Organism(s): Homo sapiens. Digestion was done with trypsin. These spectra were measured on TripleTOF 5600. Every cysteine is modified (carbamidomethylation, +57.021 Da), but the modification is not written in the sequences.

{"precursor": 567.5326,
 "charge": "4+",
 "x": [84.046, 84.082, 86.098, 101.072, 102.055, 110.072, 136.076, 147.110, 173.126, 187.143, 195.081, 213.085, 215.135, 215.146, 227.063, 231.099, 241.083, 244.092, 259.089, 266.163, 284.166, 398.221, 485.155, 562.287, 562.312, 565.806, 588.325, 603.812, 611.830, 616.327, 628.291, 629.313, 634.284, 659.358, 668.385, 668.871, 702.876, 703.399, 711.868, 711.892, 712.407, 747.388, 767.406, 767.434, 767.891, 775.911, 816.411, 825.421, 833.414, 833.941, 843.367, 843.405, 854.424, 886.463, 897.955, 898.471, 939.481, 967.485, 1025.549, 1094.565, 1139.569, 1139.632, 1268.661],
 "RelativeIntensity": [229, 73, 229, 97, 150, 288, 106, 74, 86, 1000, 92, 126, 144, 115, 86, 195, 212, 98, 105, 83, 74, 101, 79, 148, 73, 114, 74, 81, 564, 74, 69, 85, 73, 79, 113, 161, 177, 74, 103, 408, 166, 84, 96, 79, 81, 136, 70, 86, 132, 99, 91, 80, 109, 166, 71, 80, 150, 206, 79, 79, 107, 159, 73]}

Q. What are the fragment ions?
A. 147.110 = y1; 398.221 = y3; 967.485 = y8; 562.287 = y9^2; 611.830 = y10^2; 668.385 = y11^2; 711.892 = y12^2; 775.911 = y13^2; 897.955 = y15^2; 266.163 = y2-H2O; 659.358 = y11-H2O^2; 702.876 = y12-H2O^2; 767.406 = y13-NH3^2; 747.388 = b13-NH3^2; 187.143 = a2; 213.085 = internal ET-H2O; 231.099 = internal ET; 244.092 = internal DQ; 84.082 = immonium K-NH3; 86.098 = immonium L/I; 101.072 = immonium Q; 102.055 = immonium E; 110.072 = immonium H

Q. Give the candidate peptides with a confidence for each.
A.
1) TLEEEDQSIVRPLETENHK - 99%

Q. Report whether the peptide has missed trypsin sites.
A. No missed cleavages.

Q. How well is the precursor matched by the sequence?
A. The mass error is -2.8 ppm, as the calculated m/z is 567.5342.

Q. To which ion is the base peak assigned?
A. mz=187.143; ion=a2; description=the first 2 residues (TL), charge 1+, minus CO